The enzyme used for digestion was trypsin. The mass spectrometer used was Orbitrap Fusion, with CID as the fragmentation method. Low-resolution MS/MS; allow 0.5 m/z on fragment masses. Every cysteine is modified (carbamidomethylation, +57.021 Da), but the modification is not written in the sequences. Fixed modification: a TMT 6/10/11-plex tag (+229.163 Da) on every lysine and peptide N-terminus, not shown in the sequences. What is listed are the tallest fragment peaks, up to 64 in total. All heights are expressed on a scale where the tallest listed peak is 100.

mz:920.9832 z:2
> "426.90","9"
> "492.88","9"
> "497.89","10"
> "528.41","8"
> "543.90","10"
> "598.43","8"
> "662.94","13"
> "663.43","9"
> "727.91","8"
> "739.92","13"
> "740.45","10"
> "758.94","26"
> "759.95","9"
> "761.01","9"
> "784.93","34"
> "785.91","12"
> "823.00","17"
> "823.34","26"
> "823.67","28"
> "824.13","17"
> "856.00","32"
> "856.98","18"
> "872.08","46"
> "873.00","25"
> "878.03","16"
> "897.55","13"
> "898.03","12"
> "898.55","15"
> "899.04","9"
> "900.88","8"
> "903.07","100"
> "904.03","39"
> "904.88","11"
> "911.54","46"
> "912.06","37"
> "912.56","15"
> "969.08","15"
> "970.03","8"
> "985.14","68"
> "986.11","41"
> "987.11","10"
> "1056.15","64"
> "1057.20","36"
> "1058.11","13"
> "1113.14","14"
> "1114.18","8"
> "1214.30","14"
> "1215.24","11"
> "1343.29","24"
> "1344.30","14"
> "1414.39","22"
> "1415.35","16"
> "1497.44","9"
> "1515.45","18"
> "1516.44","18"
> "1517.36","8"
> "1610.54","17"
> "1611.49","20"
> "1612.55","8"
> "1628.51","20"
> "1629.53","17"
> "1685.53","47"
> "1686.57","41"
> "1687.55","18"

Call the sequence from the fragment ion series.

The precursor appears at m/z 920.9832 with charge 2+; its neutral mass is 1839.952 Da.

y ions read from the C-terminal end; the starting point is water plus a proton (19.018):
y 426.90: +407.88 = an unread stretch
y 497.89: +70.99 = A
y 727.91: +230.02 = possibly D + D, or E + T, or M + V
y 784.93: +57.02 = G
y 856.00: +71.07 = A
y 969.08: +113.08 = L/I
Step from the final y ion to the whole peptide (MH+): 871.88 = an unread stretch

With a proton (1.007) as the starting point, the b ladder from the N-terminus reads:
b 543.90: +542.89 = possibly Q + W, after taking off the terminal +229.16
b 758.94: +215.04 = possibly N + T, or Q + S
b 872.08: +113.14 = L/I
b 985.14: +113.06 = L/I
b 1056.15: +71.01 = A
b 1113.14: +56.99 = G
b 1214.30: +101.16 = T
b 1343.29: +128.99 = E
b 1414.39: +71.10 = A
b 1515.45: +101.06 = T
b 1628.51: +113.06 = L/I
b 1685.53: +57.02 = G
End of the b ladder to MH+ - H2O: 137.42 = H

Together the steps give <gap 542.89><gap 215.04>LLAGTEATLGH, with each open stretch written as its mass. L is written for L/I.

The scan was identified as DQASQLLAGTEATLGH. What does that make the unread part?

Gap 542.89 -> [+229.1629]-DQA (543.286)
Gap 215.04 -> SQ (215.091)
The whole peptide comes to 1839.953 Da, against 1839.952 measured.

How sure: 99%
Matched peaks: 426.90 = y4 | 497.89 = y5 | 727.91 = y7 | 784.93 = y8 | 856.00 = y9 | 969.08 = y10 | 543.90 = b3 | 758.94 = b5 | 872.08 = b6 | 985.14 = b7 | 1056.15 = b8 | 1113.14 = b9 | 1214.30 = b10 | 1343.29 = b11 | 1414.39 = b12 | 1515.45 = b13 | 1628.51 = b14 | 1685.53 = b15 | 1497.44 = b13-H2O | 1610.54 = b14-H2O | 1611.49 = b14-NH3 | 911.54 = precursor-H2O 2+ | 759.95 = b5 iso1 | 785.91 = y8 iso1 | 856.98 = y9 iso1 | 873.00 = b6 iso1 | 970.03 = y10 iso1 | 986.11 = b7 iso1 | 1057.20 = b8 iso1 | 1114.18 = b9 iso1 | 1215.24 = b10 iso1 | 1344.30 = b11 iso1 | 1415.35 = b12 iso1 | 1516.44 = b13 iso1 | 1612.55 = b14-NH3 iso1 | 1629.53 = b14 iso1 | 1686.57 = b15 iso1